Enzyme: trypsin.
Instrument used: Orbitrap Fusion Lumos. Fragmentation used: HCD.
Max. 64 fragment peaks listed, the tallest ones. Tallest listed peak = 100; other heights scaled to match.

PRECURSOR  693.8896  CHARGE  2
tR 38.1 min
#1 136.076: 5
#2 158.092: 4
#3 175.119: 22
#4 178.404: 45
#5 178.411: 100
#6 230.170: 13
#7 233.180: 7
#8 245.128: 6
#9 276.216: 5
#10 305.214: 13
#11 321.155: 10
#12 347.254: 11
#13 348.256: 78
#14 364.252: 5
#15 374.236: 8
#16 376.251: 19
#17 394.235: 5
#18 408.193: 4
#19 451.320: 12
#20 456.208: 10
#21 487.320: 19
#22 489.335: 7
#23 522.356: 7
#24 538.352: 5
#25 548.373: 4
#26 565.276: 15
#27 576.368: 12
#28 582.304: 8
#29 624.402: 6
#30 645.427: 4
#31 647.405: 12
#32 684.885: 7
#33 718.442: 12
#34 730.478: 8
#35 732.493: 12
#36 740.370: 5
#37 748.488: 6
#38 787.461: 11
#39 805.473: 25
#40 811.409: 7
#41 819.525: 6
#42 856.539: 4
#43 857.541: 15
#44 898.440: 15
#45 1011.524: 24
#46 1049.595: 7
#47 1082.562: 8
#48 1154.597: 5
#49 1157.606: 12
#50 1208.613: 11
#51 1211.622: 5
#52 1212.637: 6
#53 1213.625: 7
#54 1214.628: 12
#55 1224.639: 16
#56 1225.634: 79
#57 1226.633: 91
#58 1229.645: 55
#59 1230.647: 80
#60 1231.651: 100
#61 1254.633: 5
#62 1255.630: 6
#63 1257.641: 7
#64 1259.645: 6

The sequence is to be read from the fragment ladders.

The neutral mass is 1385.765 Da for the 2+ precursor at m/z 693.8896.

y ladder (C-terminus first), start = water + proton (19.018):
y1 175.119: +156.101 = R
y 582.304: +407.185 = an unresolved gap
y 740.370: +158.066 = a gap that fits A + S, or G + T (order open)
y 811.409: +71.039 = A
y 898.440: +87.031 = S
y 1011.524: +113.084 = L/I
Last y ion to whole peptide (MH+): 375.25 = A with the terminal +304.21

b ladder as read from the N-terminus, with a proton (1.007) as the base:
b1 376.251: +375.244 = A with the terminal +304.21
b2 489.335: +113.084 = L/I
b3 576.368: +87.033 = S
b4 647.405: +71.037 = A
b5 718.442: +71.037 = A
b6 805.473: +87.031 = S
b8 1049.595: +244.122 = a gap that fits F + P, or L/I + M (order open)
From the final b ion to the full peptide (MH+, water subtracted): 319.17 = a gap that fits R + Y (order open)

Joining the ladders at b 1049.595 and y 175.119: 163.07 = Y

Partial sequence: (+304.21)-ALSAAS[244.122 Da]YR. L is written for L/I.

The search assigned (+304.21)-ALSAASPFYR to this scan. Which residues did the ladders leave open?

PF accounts for the 244.122 gap (calc. 244.121).
Whole peptide: calculated 1385.763 Da, measured 1385.765.

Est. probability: 0.99
Fragment ions: [(175.119, "y1"), (582.304, "y4"), (740.370, "y6"), (811.409, "y7"), (898.440, "y8"), (1011.524, "y9"), (376.251, "b1"), (489.335, "b2"), (576.368, "b3"), (647.405, "b4"), (718.442, "b5"), (805.473, "b6"), (1049.595, "b8"), (158.092, "y1-NH3"), (321.155, "y2-NH3"), (565.276, "y4-NH3"), (787.461, "b6-H2O"), (348.256, "a1"), (548.373, "a3"), (684.885, "precursor-H2O^2"), (408.193, "internal PFY"), (136.076, "Y immonium"), (305.214, "intact tag")]